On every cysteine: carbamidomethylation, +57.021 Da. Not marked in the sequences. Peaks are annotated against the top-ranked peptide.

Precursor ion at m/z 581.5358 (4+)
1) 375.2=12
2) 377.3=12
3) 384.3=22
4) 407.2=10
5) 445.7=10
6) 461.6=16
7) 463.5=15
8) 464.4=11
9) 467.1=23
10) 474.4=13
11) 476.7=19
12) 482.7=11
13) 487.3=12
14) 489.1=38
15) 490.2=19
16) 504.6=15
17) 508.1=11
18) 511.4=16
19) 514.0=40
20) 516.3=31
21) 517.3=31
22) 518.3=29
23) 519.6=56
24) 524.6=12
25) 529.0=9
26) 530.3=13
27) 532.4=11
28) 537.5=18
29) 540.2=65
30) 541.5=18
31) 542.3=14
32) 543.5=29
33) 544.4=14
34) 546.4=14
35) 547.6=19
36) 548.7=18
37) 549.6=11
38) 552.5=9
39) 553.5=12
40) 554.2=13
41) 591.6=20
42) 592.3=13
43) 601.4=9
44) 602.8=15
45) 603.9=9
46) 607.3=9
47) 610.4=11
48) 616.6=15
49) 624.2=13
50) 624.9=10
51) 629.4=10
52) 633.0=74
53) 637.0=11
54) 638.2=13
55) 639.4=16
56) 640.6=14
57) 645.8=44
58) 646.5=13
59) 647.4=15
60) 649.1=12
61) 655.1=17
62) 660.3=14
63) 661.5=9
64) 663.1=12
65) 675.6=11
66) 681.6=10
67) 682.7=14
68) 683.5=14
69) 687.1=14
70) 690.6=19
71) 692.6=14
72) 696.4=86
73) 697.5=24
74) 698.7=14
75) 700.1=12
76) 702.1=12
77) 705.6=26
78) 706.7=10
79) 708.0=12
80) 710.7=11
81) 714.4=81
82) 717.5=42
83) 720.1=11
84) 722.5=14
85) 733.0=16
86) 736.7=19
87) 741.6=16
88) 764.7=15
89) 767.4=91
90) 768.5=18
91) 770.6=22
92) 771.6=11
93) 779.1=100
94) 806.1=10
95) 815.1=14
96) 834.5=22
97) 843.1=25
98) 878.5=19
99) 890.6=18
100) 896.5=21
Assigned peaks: 377.3 = y3+; 540.2 = y4+; 639.4 = y5+; 696.4 = y6+; 767.4 = y7+; 896.5 = y8+; 717.5 = y12++; 890.6 = b8+; 633.0 = b11++; 714.4 = b12++; 779.1 = b13++; 843.1 = b15++; 697.5 = y6+ 13C; 768.5 = y7+ 13C
Leading candidate: VIHIINAEMENYEAGVYTEK
Confidence: firm, 99%
PTMs: none
Mass error: -2.6 ppm
Bond coverage: 8 of 19
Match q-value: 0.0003
Measured neutral mass: 2322.114 Da

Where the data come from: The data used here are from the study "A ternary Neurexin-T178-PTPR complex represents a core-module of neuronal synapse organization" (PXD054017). Species in the dataset: Mus musculus and Rattus norvegicus. Conditions of this sample: material: brain membrane fraction; treatment: affinity purification with anti-NRX1A; method: Orbitrap Elite, CID top10. Digest: trypsin. The data were collected using CID fragmentation. Fragments were measured at unit resolution, so match them within 0.5 m/z.